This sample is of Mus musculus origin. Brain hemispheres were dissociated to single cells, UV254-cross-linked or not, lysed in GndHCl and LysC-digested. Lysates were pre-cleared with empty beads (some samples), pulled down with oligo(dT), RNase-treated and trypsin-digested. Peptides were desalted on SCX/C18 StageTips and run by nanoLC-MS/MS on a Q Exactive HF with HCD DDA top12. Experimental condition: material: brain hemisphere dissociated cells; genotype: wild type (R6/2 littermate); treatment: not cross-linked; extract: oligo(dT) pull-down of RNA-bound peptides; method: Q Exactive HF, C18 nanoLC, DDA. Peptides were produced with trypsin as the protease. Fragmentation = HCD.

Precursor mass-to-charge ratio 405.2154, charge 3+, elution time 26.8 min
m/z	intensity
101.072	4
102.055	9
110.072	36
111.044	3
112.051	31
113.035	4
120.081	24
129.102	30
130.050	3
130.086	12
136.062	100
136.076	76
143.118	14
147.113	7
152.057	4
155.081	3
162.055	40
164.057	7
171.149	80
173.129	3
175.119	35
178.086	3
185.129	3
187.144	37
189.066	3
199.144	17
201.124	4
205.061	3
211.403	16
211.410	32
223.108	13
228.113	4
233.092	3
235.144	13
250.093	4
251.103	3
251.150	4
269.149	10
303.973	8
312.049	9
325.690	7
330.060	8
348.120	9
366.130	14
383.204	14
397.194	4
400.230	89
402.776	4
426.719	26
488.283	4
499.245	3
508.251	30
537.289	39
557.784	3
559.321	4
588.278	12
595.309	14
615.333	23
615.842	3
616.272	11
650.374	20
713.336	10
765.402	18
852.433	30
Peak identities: 175.12 y1, 400.23 y3, 537.29 y4, 269.15 y4++, 650.37 y5, 325.69 y5++, 765.40 y6, 383.20 y6++, 852.43 y7, 426.72 y7++, 508.25 y8++, 557.78 y9++, 199.14 b2, 499.25 y8-H2O++, 171.15 a2, 223.11 int. YS-CO, 233.09 int. YS-H2O, 251.10 int. YS, 251.15 int. LH, 348.12 int. YSD-H2O, 366.13 int. YSD, 101.07 imm(Q), 110.07 imm(H), 136.08 imm(Y)
Proposed peptide: VVYSDLHPQR - 99%
Mods: none; Formula: C54H84N16O16; Mass error: -0.6 ppm; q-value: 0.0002; Protein: Hyccin 2 (Hycc2, Q8C729); Neutral mass: 1212.624 Da; Order not shown by the fragments: P8-Q9